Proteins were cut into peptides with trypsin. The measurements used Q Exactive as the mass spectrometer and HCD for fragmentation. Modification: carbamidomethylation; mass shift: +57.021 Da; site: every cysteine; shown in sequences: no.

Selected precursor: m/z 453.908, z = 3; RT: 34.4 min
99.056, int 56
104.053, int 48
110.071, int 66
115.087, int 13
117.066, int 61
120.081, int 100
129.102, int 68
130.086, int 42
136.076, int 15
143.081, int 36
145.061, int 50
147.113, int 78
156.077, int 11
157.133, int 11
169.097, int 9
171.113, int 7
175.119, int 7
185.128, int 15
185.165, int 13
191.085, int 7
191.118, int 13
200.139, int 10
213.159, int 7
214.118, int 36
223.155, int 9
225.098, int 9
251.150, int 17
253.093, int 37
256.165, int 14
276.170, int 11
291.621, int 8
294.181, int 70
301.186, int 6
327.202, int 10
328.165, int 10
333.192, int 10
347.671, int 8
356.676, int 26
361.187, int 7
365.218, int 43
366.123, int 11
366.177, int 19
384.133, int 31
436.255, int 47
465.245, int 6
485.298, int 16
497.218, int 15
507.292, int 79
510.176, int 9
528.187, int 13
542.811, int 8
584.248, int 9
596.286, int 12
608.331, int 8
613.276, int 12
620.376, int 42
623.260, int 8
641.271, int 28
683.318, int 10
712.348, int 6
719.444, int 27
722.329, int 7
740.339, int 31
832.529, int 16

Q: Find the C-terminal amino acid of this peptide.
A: Lysine [K].

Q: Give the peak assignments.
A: y1 +K (147.113); y2 +F (294.181); y3 +A (365.218); y4 +A (436.255); y5 +A (507.292); y6 +I (620.376); y7 +V (719.444); y8 +L (832.529); y9 2+ +H (485.298); y10 2+ +D (542.811); y11 2+ +M (608.331); b2 +GS (145.061); b5 +MDH (528.187); b6 +L (641.271); b7 +V (740.339); y1-H2O (129.102); y1-NH3 (130.086); y2-H2O (276.170); b5-H2O (510.176); b6-H2O (623.260); b7-H2O (722.329); a2 (117.066); a6 (613.276); a7 (712.348); AA-CO internal (115.087); AA internal (143.081); IA-CO internal (157.133); IA internal (185.128); LV-CO internal (185.165); LV internal (213.159); AAA internal (214.118); HL-CO internal (223.155); DH-CO internal (225.098); HL internal (251.150); DH internal (253.093); IAA internal (256.165); IAAA internal (327.202); AAAF internal (361.187); DHL internal (366.177); MDH internal (384.133); DHLV internal (465.245); MDHL internal (497.218); immonium M (104.053); immonium H (110.071); immonium F (120.081)

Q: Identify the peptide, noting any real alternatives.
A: GSMDHLVIAAAFK, probability 0.99

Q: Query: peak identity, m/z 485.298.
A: It is y9 2+ at m/z 485.298: the last 9 residues (HLVIAAAFK), charge 2+.